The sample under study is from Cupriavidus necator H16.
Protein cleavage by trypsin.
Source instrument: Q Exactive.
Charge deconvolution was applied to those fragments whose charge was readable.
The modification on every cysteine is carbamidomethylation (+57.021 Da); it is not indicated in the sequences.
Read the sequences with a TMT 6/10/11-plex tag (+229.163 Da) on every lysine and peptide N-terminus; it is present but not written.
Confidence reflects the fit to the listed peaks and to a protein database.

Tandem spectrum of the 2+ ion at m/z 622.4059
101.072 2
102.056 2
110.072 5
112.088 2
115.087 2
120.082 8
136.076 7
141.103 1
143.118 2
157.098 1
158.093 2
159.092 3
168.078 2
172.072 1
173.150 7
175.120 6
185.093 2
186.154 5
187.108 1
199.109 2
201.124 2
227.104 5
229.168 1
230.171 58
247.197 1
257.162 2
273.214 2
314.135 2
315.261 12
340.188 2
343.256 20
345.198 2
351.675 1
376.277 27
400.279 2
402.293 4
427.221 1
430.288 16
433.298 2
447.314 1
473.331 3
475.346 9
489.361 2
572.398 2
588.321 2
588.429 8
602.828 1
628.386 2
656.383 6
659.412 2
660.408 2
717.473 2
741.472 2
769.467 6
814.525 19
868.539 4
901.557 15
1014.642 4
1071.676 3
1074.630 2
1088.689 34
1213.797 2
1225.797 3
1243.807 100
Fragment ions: y1 = 376.277; y2 = 475.346; y3 = 588.429; y4 = 717.473; y5 = 814.525; y6 = 901.557; b1 = 343.256; b2 = 430.288; b4 = 656.383; b5 = 769.467; b6 = 868.539; a1 = 315.261; a2 = 402.293; a4 = 628.386; a5 = 741.472; prec = 1243.807; SPE internal = 314.135; PEL internal = 340.188; SPEL internal = 427.221; imm E = 102.056; tag ion = 230.171
Match: LSPELVK, 0.99
Mods: only the fixed ones
Chemical formula: C52[13C]8H104N10[15N]2O15
Mass error: +1.5 ppm
Explained intensity: 69%
Bonds covered: 6 of 6
From protein: ABC transporter substrate-binding protein (H16_A1399, Q0KBT6)
Protein's organism: Cupriavidus necator